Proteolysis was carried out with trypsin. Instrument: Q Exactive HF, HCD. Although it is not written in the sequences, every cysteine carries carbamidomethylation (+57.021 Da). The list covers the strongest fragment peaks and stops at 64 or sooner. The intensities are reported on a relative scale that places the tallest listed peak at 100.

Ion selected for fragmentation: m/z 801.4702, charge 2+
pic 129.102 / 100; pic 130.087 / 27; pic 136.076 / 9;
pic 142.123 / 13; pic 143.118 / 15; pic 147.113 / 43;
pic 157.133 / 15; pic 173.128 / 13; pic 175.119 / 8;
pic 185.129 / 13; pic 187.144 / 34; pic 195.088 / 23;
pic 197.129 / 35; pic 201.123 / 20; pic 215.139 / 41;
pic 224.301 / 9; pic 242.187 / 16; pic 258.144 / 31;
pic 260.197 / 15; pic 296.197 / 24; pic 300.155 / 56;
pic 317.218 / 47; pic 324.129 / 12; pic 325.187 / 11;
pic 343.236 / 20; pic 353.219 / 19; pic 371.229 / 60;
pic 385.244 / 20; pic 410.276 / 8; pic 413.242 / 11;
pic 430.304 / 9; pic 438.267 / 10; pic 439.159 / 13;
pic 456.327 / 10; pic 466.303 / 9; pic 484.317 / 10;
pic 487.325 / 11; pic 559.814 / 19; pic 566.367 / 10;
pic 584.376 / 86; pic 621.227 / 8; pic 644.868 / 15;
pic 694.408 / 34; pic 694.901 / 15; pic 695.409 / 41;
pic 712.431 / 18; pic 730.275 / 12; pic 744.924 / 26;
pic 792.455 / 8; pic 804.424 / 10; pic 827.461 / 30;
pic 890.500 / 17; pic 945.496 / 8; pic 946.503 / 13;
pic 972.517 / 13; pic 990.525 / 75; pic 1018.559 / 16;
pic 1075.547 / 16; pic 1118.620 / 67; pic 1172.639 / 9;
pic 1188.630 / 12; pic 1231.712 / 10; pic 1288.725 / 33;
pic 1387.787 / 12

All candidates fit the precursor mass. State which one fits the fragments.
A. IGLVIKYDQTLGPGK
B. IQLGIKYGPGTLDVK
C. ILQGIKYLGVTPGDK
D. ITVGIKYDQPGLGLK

ITVGIKYDQPGLGLK, candidate D. Matched b and y ions: 2 for A, 2 for B, 2 for C and 22 for D.

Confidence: 99%
Assigned peaks: {"y1": 147.113, "y2": 260.197, "y3": 317.218, "y4": 430.304, "y5": 487.325, "y6": 584.376, "y7": 712.431, "y8": 827.461, "y9": 990.525, "y10": 1118.620, "y10²⁺": 559.814, "y11": 1231.712, "y12": 1288.725, "y12²⁺": 644.868, "y13": 1387.787, "y14²⁺": 744.924, "b2": 215.139, "b4": 371.229, "b5": 484.317, "b8": 890.500, "b9": 1018.559, "b11": 1172.639, "y1-H2O": 129.102, "y1-NH3": 130.087, "y2-H2O": 242.187, "y7-NH3": 695.409, "y9-H2O": 972.517, "b2-H2O": 197.129, "b3-H2O": 296.197, "b4-H2O": 353.219, "b5-H2O": 466.303, "a2": 187.144, "a4": 343.236, "prec-H2O²⁺": 792.455, "internal TV-CO": 173.128, "internal TV": 201.123, "internal TVG": 258.144, "internal PGLG": 325.187, "Y immonium": 136.076}